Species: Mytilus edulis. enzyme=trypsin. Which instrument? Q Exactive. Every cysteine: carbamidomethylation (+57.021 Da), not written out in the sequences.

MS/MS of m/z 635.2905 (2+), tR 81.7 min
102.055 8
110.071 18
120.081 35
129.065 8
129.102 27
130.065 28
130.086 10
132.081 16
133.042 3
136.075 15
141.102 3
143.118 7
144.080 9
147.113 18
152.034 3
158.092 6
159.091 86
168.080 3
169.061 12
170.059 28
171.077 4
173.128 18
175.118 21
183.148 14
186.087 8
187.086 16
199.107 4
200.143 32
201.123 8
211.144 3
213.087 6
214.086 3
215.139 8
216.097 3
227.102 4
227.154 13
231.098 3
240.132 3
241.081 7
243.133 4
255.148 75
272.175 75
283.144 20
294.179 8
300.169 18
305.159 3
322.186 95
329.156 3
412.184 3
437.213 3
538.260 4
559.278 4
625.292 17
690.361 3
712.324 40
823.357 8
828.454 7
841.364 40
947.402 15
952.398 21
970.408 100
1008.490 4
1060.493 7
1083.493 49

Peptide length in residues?
Number of residues: 10.

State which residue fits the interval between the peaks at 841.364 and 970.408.
Observed difference: 129.044. Matching residue: glutamate (E). Residue mass: 129.043.

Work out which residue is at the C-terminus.
It is arginine (R).

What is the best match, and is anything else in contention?
WLEESSTDFR
Assignment confidence: 0.99

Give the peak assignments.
[(970.408, "y8"), (322.186, "y2"), (159.091, "immonium W"), (272.175, "a2"), (1083.493, "y9"), (712.324, "y6"), (841.364, "y7"), (120.081, "immonium F"), (952.398, "y8-H2O"), (175.118, "y1"), (300.169, "b2"), (625.292, "y5"), (823.357, "y7-H2O"), (215.139, "internal LE-CO"), (102.055, "immonium E"), (158.092, "y1-NH3"), (243.133, "internal LE"), (538.260, "y4"), (412.184, "y7-H2O^2"), (437.213, "y3"), (305.159, "y2-NH3")]

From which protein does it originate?
S-adenosyl-L-methionine-dependent tRNA 4-demethylwyosine synthase TYW1 (MEDL_14541, A0A8S3QYB8), residues 149 to 158.

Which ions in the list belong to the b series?
b2.

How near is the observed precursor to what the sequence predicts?
Theory gives m/z 635.2909; the error is then -0.7 ppm.